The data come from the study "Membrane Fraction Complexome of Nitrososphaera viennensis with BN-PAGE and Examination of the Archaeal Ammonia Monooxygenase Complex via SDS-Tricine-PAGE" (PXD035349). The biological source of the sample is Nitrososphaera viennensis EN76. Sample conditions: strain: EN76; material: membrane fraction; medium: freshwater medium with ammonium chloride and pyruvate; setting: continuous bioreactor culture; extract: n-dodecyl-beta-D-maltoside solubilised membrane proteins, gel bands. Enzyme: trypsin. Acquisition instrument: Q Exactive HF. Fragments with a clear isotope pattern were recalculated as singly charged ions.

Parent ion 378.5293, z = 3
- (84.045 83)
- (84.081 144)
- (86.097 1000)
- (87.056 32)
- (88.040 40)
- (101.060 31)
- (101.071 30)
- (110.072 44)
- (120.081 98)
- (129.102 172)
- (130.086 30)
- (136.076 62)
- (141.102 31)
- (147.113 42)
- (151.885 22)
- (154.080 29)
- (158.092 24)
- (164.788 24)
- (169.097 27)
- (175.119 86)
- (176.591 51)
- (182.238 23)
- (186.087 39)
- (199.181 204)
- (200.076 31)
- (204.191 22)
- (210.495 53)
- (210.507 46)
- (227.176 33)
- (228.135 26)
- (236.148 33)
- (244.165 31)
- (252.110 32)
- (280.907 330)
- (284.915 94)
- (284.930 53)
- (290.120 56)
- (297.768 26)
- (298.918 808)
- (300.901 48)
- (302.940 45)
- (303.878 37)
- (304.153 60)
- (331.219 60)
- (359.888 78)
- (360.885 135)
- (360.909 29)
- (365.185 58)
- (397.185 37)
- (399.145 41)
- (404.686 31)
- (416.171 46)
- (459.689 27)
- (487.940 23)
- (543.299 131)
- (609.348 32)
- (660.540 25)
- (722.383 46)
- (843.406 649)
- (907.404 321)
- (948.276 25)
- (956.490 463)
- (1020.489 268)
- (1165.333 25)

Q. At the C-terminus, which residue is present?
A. The residue is arginine (R).

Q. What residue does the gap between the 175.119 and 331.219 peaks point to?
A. Subtraction gives 156.100, which matches the residue mass of arginine (R) (156.101).

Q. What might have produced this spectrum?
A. ILNADM[+15.9949]ERR
Reliability: very high

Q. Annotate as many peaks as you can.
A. 84.045 (imm. E-H2O), 86.097 (imm. L/I), 87.056 (imm. N), 88.040 (imm. D), 158.092 (y1-NH3), 175.119 (y1), 199.181 (a2), 227.176 (b2), 304.153 (y4²⁺), 331.219 (y2), 365.185 (y6-CH4SO²⁺), 397.185 (y6²⁺), 543.299 (y4-CH4SO), 843.406 (y7-CH4SO), 907.404 (y7), 956.490 (y8-CH4SO), 1020.489 (y8)

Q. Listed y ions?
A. y1, y2, y4, y6, y7 and y8.

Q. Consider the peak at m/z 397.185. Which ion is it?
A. At m/z 397.185 the ion is y6²⁺, which denotes the last 6 residues (ADMERR), charge 2+.

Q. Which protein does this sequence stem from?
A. Copper resistance protein CopD (NVIE_013130, A0A060HJ45), residues 113 to 121.